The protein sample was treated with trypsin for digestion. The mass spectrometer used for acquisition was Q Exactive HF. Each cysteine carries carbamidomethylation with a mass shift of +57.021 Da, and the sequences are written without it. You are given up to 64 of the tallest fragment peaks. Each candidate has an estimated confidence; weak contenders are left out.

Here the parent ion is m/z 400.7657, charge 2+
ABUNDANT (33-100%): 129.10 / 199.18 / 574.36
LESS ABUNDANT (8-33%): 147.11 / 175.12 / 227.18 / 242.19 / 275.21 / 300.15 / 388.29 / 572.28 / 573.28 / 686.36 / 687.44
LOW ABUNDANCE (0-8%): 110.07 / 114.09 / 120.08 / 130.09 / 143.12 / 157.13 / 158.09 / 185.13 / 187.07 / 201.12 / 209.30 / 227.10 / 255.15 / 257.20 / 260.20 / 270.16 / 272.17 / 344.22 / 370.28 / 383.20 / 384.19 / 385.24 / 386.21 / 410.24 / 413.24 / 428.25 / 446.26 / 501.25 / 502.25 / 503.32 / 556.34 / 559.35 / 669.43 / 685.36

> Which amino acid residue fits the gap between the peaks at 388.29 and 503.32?
It works out to 115.03, which fits aspartate (D) (residue mass 115.03).

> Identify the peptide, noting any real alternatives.
IIADIKK (98%)

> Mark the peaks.
147.11 -> y1 +K, 275.21 -> y2 +K, 388.29 -> y3 +I, 503.32 -> y4 +D, 574.36 -> y5 +A, 687.44 -> y6 +I, 344.22 -> y6++, 227.18 -> b2 +II, 413.24 -> b4 +AD, 129.10 -> y1-H2O, 130.09 -> y1-NH3, 257.20 -> y2-H2O, 370.28 -> y3-H2O, 556.34 -> y5-H2O, 669.43 -> y6-H2O, 199.18 -> a2, 385.24 -> a4, 157.13 -> int IA-CO, 185.13 -> int IA, 187.07 -> int AD, 242.19 -> int IK, 300.15 -> int IAD, 428.25 -> int ADIK

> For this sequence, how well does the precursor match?
The calculated value is m/z 400.7656, and the resulting error is +0.1 ppm.

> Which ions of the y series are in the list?
y1, y2, y3, y4, y5 and y6.

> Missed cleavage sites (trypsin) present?
1 found, after K6.